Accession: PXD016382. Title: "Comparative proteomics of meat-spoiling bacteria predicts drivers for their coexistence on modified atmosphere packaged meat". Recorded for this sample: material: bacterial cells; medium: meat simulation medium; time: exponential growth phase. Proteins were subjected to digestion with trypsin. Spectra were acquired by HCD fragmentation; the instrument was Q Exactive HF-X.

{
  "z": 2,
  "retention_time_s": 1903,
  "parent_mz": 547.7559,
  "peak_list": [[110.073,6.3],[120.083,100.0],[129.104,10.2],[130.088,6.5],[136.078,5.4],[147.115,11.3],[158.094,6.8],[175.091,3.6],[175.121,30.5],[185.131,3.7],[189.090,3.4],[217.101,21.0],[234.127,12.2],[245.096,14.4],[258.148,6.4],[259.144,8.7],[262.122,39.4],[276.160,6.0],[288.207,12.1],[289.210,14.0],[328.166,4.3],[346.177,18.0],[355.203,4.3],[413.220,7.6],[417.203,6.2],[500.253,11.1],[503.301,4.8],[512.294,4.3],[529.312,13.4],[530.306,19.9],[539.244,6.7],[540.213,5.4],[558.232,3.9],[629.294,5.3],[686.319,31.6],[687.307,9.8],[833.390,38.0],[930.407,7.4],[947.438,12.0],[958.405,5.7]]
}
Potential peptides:
* FNFGESHEK (prob. 0.99)
Modified residues: none; Molecular formula: C49H67N13O16; Theoretical neutral mass: 1093.4829 Da; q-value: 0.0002; Species: Carnobacterium maltaromaticum; Order taken from the database: none
Assignments:
ion	m/z
imm(F)	120.083
b2	262.122
y7	833.390
y6	686.319
b2-NH3	245.096
a2	234.127
y8	947.438
y1	147.115
y4	500.253
y1-H2O	129.104
y3	413.220
y8-NH3	930.407
precursor-NH3 2+	539.244
y1-NH3	130.088
y2-H2O	258.148
imm(H)	110.073
y7 2+	417.203
y2	276.160
y5	629.294